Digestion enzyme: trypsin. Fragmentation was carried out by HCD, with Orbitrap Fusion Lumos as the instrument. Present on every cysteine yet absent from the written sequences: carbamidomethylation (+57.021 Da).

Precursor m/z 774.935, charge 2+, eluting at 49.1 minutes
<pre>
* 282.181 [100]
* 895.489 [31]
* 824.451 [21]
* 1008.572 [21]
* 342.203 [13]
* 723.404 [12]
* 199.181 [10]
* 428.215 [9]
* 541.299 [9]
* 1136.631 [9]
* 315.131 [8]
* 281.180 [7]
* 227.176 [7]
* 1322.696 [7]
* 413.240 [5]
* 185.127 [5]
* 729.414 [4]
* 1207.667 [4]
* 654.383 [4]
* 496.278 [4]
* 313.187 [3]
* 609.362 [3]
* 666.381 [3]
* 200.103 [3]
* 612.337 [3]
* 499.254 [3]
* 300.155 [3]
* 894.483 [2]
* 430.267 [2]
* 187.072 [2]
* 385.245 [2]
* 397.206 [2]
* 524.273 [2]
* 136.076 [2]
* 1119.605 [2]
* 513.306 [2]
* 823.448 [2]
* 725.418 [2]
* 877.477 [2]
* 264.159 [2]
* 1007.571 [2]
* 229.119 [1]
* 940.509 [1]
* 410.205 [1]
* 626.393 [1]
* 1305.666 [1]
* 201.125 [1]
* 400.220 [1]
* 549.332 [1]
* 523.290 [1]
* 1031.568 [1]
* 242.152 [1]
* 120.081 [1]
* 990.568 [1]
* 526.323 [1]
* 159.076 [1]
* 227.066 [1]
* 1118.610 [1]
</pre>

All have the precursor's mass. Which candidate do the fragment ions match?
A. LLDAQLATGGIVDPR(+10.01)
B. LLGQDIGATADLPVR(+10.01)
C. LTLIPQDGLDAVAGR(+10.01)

Choice A (LLDAQLATGGIVDPR(+10.01)).

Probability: 0.99
Peak assignments: {"y2": 282.181, "y9": 895.489, "y8": 824.451, "y10": 1008.572, "b3": 342.203, "y7": 723.404, "a2": 199.181, "internal LDAQ": 428.215, "b5": 541.299, "y11": 1136.631, "internal DAQ": 315.131, "b2": 227.176, "y13": 1322.696, "b4": 413.240, "y1": 185.127, "y12": 1207.667, "b6": 654.383, "y4": 496.278, "internal AQL": 313.187, "y5": 609.362, "y6": 666.381, "internal AQ": 200.103, "internal LDA": 300.155, "internal DA": 187.072, "a4": 385.245, "y3": 397.206, "b5-NH3": 524.273, "y11-NH3": 1119.605, "a5": 513.306, "b7": 725.418, "y9-H2O": 877.477, "internal LD": 229.119, "b10": 940.509, "a6": 626.393, "y13-NH3": 1305.666, "internal LD-CO": 201.125, "b5-H2O": 523.290, "internal QL": 242.152, "y10-H2O": 990.568, "internal TG": 159.076}